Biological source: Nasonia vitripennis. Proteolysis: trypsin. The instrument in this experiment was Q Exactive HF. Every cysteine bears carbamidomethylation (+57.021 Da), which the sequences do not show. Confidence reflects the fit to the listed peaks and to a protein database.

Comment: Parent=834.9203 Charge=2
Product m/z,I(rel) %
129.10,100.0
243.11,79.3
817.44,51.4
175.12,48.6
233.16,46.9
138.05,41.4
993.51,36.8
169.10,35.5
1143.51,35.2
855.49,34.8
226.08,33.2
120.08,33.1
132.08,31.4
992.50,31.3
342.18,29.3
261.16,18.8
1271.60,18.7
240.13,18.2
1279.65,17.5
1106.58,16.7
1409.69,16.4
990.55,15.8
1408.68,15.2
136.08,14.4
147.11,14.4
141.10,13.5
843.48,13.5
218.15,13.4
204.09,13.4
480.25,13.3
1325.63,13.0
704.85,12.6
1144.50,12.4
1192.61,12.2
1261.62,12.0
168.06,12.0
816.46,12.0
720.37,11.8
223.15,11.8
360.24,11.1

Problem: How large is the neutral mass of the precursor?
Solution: 1667.826 Da = 2 × (m/z − 1.00728).

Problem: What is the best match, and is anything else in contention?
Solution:
  FLESSDFQQNIGKR (0.99)

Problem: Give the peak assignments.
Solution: y1 (175.12) | a2 (233.16) | imm(F) (120.08) | b2 (261.16) | y11 (1279.65) | y12 M+1 (1409.69) | y8 (990.55) | y12 (1408.68) | y7 (843.48) | y12(2+) (704.85) | y10 (1192.61) | y11-18 (1261.62) | y3 (360.24)